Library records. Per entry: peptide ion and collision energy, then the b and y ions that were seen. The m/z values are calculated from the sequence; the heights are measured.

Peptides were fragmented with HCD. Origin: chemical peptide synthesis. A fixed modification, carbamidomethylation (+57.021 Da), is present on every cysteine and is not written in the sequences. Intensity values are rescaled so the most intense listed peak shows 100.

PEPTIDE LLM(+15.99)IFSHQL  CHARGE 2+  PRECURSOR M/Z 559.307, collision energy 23
-----
227.175	43.0 b(2)
260.160	6.0 y(2)
374.211	42.0 b(3)
397.219	10.0 y(3)
429.731	1.0 b(7)(2+)
446.223	60.0 y(7)(2+)
484.251	25.0 y(4)
487.295	12.0 b(4)
493.760	20.0 b(8)(2+)
502.765	32.0 y(8)(2+)
631.320	51.0 y(5)
634.363	8.0 b(5)
721.395	3.0 b(6)
744.404	58.0 y(6)
858.454	6.0 b(7)
891.439	100.0 y(7)
986.513	2.0 b(8)
1004.523	9.0 y(8)
-----

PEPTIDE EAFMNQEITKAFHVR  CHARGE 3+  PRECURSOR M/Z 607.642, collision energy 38
-----
175.119	37.0 y(1)
201.087	38.0 b(2)
206.127	3.0 y(3)(2+)
274.187	19.0 y(2)
279.661	2.0 y(4)(2+)
348.155	7.0 b(3)
379.227	8.0 y(6)(2+)
411.246	33.0 y(3)
429.751	14.0 y(7)(2+)
486.293	6.0 y(8)(2+)
550.814	11.0 y(9)(2+)
558.315	51.0 y(4)
614.844	11.0 y(10)(2+)
629.352	100.0 y(5)
671.865	31.0 y(11)(2+)
737.385	20.0 y(12)(2+)
757.447	41.0 y(6)
810.919	4.0 y(13)(2+)
858.494	99.0 y(7)
971.578	52.0 y(8)
1100.621	31.0 y(9)
1228.680	7.0 y(10)
1342.723	5.0 y(11)
-----

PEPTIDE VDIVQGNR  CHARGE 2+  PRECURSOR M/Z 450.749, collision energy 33
-----
175.119	27.0 y(1)
215.103	34.0 b(2)
287.159	2.0 y(5)(2+)
289.162	3.0 y(2)
328.187	20.0 b(3)
346.183	36.0 y(3)
474.242	87.0 y(4)
573.310	100.0 y(5)
686.394	54.0 y(6)
801.421	53.0 y(7)
-----

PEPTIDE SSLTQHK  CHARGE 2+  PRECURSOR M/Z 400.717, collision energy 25
-----
147.113	23.0 y(1)
175.071	45.0 b(2)
257.143	1.0 y(4)(2+)
284.172	14.0 y(2)
288.155	6.0 b(3)
313.685	56.0 y(5)(2+)
357.201	65.0 y(6)(2+)
389.203	3.0 b(4)
412.230	12.0 y(3)
513.278	100.0 y(4)
626.362	94.0 y(5)
654.321	6.0 b(6)
713.394	18.0 y(6)
-----

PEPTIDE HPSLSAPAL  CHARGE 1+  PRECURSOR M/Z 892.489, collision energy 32
-----
203.139	2.0 y(2)
235.119	100.0 b(2)
300.192	51.0 y(3)
322.151	6.0 b(3)
371.229	8.0 y(4)
435.235	7.0 b(4)
522.267	10.0 b(5)
571.345	1.0 y(6)
593.304	23.0 b(6)
658.377	2.0 y(7)
755.430	10.0 y(8)
761.394	7.0 b(8)
-----

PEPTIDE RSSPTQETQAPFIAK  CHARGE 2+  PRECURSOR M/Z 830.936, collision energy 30
-----
147.113	24.0 y(1)
218.150	53.0 y(2)
331.172	4.0 b(3)
331.234	26.0 y(3)
444.215	4.0 b(8)(2+)
478.302	2.0 y(4)
508.244	11.0 b(9)(2+)
529.273	2.0 b(5)
543.762	36.0 b(10)(2+)
575.355	46.0 y(5)
592.289	21.0 b(11)(2+)
646.392	9.0 y(6)
657.331	9.0 b(6)
665.823	11.0 b(12)(2+)
722.365	7.0 b(13)(2+)
757.884	4.0 b(14)(2+)
786.374	12.0 b(7)
875.499	3.0 y(8)
887.422	4.0 b(8)
1015.480	25.0 b(9)
1086.517	100.0 b(10)
1330.639	37.0 b(12)
1443.723	22.0 b(13)
1514.760	14.0 b(14)
-----

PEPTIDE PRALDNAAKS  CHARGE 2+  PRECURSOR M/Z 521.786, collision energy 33
-----
106.050	5.0 y(1)
234.145	31.0 y(2)
254.161	3.0 b(2)
305.182	6.0 y(3)
325.198	5.0 b(3)
334.180	10.0 b(6)(2+)
369.698	10.0 b(7)(2+)
438.282	2.0 b(4)
469.264	6.0 b(9)(2+)
490.262	5.0 y(5)
553.309	18.0 b(5)
667.352	18.0 b(6)
738.389	34.0 b(7)
809.426	100.0 b(8)
-----

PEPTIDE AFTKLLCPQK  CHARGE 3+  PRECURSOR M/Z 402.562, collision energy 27
-----
147.113	14.0 y(1)
186.616	4.0 y(3)(2+)
219.113	21.0 b(2)
266.631	3.0 y(4)(2+)
275.171	6.0 y(2)
320.160	1.0 b(3)
372.224	97.0 y(3)
443.763	34.0 y(7)(2+)
448.255	1.0 b(4)
494.286	100.0 y(8)(2+)
532.255	42.0 y(4)
561.340	7.0 b(5)
567.821	49.0 y(9)(2+)
645.339	42.0 y(5)
674.424	5.0 b(6)
758.423	98.0 y(6)
834.454	1.0 b(7)
886.518	10.0 y(7)
987.566	2.0 y(8)
-----

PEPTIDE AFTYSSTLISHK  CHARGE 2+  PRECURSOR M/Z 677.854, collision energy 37
-----
147.113	9.0 y(1)
219.113	100.0 b(2)
284.172	50.0 y(2)
320.160	41.0 b(3)
371.204	98.0 y(3)
393.229	2.0 y(7)(2+)
436.745	2.0 y(8)(2+)
484.288	36.0 y(4)
518.277	3.0 y(9)(2+)
568.801	1.0 y(10)(2+)
597.372	17.0 y(5)
698.420	18.0 y(6)
785.452	33.0 y(7)
871.420	3.0 b(8)
872.484	83.0 y(8)
1035.547	35.0 y(9)
1136.595	30.0 y(10)
-----